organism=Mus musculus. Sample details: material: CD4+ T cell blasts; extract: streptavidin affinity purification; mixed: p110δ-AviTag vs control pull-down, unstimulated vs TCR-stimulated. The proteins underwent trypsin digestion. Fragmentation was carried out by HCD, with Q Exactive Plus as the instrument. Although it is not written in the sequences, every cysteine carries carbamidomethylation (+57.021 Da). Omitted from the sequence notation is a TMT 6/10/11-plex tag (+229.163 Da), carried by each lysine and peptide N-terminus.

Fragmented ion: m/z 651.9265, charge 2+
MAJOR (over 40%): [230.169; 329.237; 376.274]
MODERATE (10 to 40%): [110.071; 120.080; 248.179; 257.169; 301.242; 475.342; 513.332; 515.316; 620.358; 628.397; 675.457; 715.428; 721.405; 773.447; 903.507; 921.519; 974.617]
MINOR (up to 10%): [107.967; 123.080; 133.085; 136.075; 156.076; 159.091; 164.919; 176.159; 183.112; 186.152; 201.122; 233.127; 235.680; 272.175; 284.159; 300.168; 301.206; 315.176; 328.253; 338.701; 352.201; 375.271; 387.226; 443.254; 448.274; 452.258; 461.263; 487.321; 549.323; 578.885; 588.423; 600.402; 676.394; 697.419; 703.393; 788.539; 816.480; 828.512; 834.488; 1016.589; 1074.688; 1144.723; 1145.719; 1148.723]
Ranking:
#1 VWLSIVK (0.99)
Mods: only the fixed ones; Mass error: -7.1 ppm; Intensity explained: 49%; Bonds covered: 6 of 6; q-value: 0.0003; Protein match: Chromatin-remodeling ATPase INO80 (Ino80, Q6ZPV2); Protein positions: 282-288; Measured neutral mass: 1301.838 Da
Annotated peaks: 376.274 y1+, 475.342 y2+, 588.423 y3+, 675.457 y4+, 788.539 y5+, 974.617 y6+, 329.237 b1+, 515.316 b2+, 628.397 b3+, 715.428 b4+, 828.512 b5+, 697.419 b4-H2O+, 301.242 a1+, 487.321 a2+, 600.402 a3+, 159.091 Imm-W, 230.169 intact tag